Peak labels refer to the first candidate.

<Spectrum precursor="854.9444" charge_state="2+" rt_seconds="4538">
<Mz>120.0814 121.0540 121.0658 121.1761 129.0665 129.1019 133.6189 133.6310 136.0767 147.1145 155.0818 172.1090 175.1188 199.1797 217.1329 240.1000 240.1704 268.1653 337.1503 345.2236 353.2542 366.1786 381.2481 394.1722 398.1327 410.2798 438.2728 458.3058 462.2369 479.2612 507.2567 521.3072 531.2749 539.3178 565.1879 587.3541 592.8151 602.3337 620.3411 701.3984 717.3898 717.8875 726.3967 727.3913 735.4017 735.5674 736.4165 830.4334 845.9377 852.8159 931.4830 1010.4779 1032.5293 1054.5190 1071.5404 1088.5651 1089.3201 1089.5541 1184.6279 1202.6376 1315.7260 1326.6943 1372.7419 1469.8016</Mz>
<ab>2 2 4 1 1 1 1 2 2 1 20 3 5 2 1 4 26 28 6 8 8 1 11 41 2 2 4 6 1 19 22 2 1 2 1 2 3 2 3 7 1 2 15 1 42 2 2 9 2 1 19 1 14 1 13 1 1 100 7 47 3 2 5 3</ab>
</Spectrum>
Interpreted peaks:
  175.1188 y1 +R
  345.2236 y3 +GL
  458.3058 y4 +L
  587.3541 y5 +E
  701.3984 y6 +N
  830.4334 y7 +E
  931.4830 y8 +T
  1032.5293 y9 +T
  1089.5541 y10 +G
  1202.6376 y11 +L
  1315.7260 y12 +L
  1372.7419 y13 +G
  1469.8016 y14 +P
  735.4017 y14++
  240.1000 b2 +(pyro)-QQ
  337.1503 b3 +P
  394.1722 b4 +G
  507.2567 b5 +L
  620.3411 b6 +L
  1071.5404 y10-H2O
  1184.6279 y11-H2O
  592.8151 y11-H2O++
  726.3967 y14-H2O++
  602.3337 b6-H2O
  366.1786 a4
  479.2612 a5
  845.9377 p-H2O++
  155.0818 int(PG)
  268.1653 int(PGL)
  381.2481 int(PGLL)
  438.2728 int(PGLLG)
  539.3178 int(PGLLGT)
Suggested sequence: (pyro)-QQPGLLGTTENELGLR
Estimated confidence: 0.99
Alternatives: n/a
Calculated mass: 1707.8792 Da
Precursor mass error: -2.9 ppm
Share of listed intensity explained: 85%
From protein: Formate dehydrogenase (AO090701000046, Q2U9F8)
Protein positions: 12-27
Neutral mass: 1707.874 Da
Residues the ladder does not order: Q1-Q2, G14-L15

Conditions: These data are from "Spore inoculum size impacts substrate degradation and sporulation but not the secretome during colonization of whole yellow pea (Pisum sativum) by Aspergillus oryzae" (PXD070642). Species listed for the study: Lathyrus oleraceus and Aspergillus oryzae RIB40. Enzyme used for proteolysis: trypsin. The data come from Orbitrap Exploris 480.